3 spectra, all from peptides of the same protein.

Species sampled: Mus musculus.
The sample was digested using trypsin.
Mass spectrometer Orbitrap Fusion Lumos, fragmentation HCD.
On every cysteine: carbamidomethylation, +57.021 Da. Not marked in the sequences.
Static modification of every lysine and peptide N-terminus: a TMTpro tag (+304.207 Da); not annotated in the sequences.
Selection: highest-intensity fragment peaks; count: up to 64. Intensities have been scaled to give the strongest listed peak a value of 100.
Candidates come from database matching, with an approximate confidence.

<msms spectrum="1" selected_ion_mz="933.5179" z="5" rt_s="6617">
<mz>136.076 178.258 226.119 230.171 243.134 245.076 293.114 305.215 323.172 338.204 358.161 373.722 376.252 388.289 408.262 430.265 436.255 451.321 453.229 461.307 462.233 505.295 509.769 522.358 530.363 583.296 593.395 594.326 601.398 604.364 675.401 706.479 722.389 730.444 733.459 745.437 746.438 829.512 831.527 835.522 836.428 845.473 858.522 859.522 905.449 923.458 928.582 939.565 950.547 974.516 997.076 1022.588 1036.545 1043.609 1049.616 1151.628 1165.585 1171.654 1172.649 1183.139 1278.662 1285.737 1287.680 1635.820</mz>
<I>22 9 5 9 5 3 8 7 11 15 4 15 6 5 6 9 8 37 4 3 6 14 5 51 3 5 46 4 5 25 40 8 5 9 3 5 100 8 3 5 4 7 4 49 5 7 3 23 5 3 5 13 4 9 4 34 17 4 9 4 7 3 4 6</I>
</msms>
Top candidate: AEVAAIYEPPQIGTQNSLELLEDPKAEVVDEIAAK 99%
Interpreted peaks: b5 746.44, y2 522.36, b6 859.52, y3 593.40, b4 675.40, y1 451.32, b8 1151.63, b3 604.36, y12 2+ 939.57, imm. Y 136.08, b2 505.30, b7 1022.59, internal-PPQ 323.17, internal-PKAE 730.44, internal-PPQI 436.26, internal-PKAEV 829.51, y4 706.48, internal-YE 293.11, whole tag 305.22, b1 376.25, internal-PQ 226.12, y6 950.55, internal-LE 243.13, internal-PKA 601.40, y13 2+ 997.08, y5 835.52, y27 3+ 1171.65, internal-LED 358.16, y7 1049.62, internal-PPQIGT 594.33, internal-PK 530.36, internal-PKAEVV 928.58, a6 831.53, internal-ED 245.08

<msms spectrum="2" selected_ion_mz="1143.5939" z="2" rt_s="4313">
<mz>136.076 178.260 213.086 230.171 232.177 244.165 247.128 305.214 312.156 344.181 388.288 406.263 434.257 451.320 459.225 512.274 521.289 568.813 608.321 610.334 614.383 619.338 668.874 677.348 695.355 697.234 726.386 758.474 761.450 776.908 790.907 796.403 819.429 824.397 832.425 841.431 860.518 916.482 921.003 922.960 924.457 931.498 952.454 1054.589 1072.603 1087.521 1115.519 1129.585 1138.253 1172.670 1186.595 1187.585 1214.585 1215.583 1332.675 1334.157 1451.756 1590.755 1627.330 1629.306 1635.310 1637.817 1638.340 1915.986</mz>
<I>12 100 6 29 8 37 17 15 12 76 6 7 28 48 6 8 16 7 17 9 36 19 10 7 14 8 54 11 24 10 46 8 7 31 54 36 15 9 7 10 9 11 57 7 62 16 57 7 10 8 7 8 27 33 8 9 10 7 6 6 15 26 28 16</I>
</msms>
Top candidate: ESSSEQYVPDVFYK 99%
Interpreted peaks: y6 1072.60, b7 1115.52, b6 952.45, y1 451.32, y2 614.38, b8 isotope 1215.58, b5 824.40, b1 434.26, b8 1214.59, y3 761.45, b3 608.32, a7 1087.52, b2 521.29, whole tag 305.21, y4 860.52, b4 695.36, imm. Y 136.08, internal-VPD 312.16, a6 924.46, a5 796.40, a1 406.26, y6-H2O 1054.59, a8 1186.60, b4-H2O 677.35, internal-PDVF 459.23

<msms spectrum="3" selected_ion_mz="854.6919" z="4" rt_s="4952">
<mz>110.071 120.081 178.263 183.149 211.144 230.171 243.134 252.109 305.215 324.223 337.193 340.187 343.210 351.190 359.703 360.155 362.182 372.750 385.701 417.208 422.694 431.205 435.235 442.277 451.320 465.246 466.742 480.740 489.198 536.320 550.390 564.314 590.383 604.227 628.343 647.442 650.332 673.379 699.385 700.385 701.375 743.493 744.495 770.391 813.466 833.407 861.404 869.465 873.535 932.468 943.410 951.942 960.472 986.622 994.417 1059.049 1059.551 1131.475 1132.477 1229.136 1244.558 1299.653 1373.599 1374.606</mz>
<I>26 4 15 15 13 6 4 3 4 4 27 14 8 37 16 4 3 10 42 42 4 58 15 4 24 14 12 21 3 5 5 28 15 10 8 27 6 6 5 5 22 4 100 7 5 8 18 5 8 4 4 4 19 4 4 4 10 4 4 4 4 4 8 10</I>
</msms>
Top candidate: CVHCVPLEPFDEDYLNHLEPPVK 99%
Interpreted peaks: y4 744.50, b4 2+ 431.21, b3 2+ 351.19, b2 564.31, y3 647.44, imm. H 110.07, y1 451.32, b3 701.38, b5 2+ 480.74, b5 960.47, b4 861.40, internal-PL-CO 183.15, b1 465.25, internal-PLE 340.19, internal-PL 211.14, y4 2+ 372.75, internal-PFDED 604.23, y5 873.54, a4 833.41, a3 673.38, b8 2+ 650.33, y2 550.39, a2 536.32, y3 2+ 324.22, b13 2+ 951.94, internal-LE 243.13, b8 1299.65, y6 986.62, internal-PFD 360.16, imm. F 120.08, whole tag 305.22, y15 2+ 1059.05, internal-NH 252.11, internal-EPFD 489.20

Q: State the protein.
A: Nuclear protein localization protein 4 homolog (Nploc4, P60670).

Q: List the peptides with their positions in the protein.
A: CVHCVPLEPFDEDYLNHLEPPVK (138-160), AEVAAIYEPPQIGTQNSLELLEDPKAEVVDEIAAK (268-302), ESSSEQYVPDVFYK (414-427).

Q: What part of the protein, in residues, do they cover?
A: 12% of the sequence (72 out of 608 residues).